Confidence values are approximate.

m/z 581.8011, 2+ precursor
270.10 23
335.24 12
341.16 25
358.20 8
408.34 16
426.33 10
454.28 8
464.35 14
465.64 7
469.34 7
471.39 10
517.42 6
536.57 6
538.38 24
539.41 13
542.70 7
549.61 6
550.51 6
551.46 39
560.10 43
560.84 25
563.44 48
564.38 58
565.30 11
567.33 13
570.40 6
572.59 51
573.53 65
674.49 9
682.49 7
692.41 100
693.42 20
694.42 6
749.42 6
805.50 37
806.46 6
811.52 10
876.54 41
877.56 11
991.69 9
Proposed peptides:
#1 (+43.01)-KDAIEVESTK	leaning
#2 K(+43.01)DAIEVESTK	doubtful
Taxon: Bacillus subtilis
Precursor neutral mass: 1161.588 Da
Ion assignments (top candidate):
  270.10 b2-NH3
  335.24 y3
  341.16 b3-NH3
  358.20 b3
  454.28 b4-NH3
  464.35 y4
  471.39 b4
  563.44 y5
  572.59 precursor-H2O++
  674.49 y6-H2O
  682.49 b6-NH3
  692.41 y6
  693.42 y6 isotope
  805.50 y7
  806.46 y7 isotope
  811.52 b7-NH3
  876.54 y8
  877.56 y8 isotope
  991.69 y9

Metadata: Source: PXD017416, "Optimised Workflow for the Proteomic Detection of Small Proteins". Organism: Bacillus subtilis subsp. subtilis str. 168. The sample: strain: 168 trp+; material: cells; extract: Lys-C digest; method: LTQ Orbitrap Elite, CID. Tandem mass spectra were obtained by CID. Fragments were measured at unit resolution, so match them within 0.5 m/z.